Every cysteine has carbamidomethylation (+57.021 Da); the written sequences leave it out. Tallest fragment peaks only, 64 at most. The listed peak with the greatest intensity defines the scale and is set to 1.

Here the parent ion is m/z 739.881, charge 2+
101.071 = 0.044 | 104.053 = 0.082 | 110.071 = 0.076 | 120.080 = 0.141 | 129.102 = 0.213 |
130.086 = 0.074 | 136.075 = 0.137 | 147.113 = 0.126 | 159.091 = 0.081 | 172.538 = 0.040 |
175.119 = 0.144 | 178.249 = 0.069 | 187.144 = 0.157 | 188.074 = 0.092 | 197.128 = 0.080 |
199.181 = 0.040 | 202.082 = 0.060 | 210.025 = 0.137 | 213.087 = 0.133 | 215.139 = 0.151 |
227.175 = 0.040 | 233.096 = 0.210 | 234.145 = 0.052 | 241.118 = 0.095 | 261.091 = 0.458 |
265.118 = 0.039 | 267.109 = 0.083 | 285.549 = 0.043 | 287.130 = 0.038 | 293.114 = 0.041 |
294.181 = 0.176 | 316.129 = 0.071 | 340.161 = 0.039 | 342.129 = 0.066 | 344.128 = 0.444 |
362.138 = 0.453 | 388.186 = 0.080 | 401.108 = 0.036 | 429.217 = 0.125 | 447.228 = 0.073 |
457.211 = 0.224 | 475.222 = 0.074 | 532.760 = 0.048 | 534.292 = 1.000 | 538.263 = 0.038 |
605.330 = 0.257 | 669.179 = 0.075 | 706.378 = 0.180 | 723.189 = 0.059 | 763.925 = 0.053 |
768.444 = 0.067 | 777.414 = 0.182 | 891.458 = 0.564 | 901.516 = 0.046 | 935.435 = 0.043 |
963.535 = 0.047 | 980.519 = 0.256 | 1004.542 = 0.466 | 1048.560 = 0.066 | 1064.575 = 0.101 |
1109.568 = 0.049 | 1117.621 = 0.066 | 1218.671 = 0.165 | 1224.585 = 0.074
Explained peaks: 147.113 is y1+ +K, 294.181 is y2+ +F, 534.292 is y4+ +PE(me), 605.330 is y5+ +A, 706.378 is y6+ +T, 777.414 is y7+ +A, 891.458 is y8+ +N, 1004.542 is y9+ +I, 1117.621 is y10+ +I, 1218.671 is y11+ +T, 261.091 is b2+ +ME, 362.138 is b3+ +T, 475.222 is b4+ +I, 129.102 is y1-H2O+, 130.086 is y1-NH3+, 344.128 is b3-H2O+, 457.211 is b4-H2O+, 233.096 is a2+, 447.228 is a4+, 187.144 is internal TI-CO, 197.128 is internal TI-H2O, 199.181 is internal II-CO, 215.139 is internal TI, 227.175 is internal II, 241.118 is internal PE(me), 388.186 is internal PE(me)F, 104.053 is imm. M, 120.080 is imm. F
Peptide call: METIINATAPE(me)FK
P(correct): 90%
Theoretical neutral mass: 1477.7487 Da
Matched intensity: 70%
Species: Prevotella intermedia
Precursor neutral mass: 1477.747 Da

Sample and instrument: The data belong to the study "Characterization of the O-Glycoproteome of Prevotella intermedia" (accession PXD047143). Derived from Prevotella intermedia ATCC 25611 = DSM 20706. Experimental condition: strain: ATCC 25611. Digestion protease: trypsin. Measurements were performed with Orbitrap Fusion Lumos as the instrument.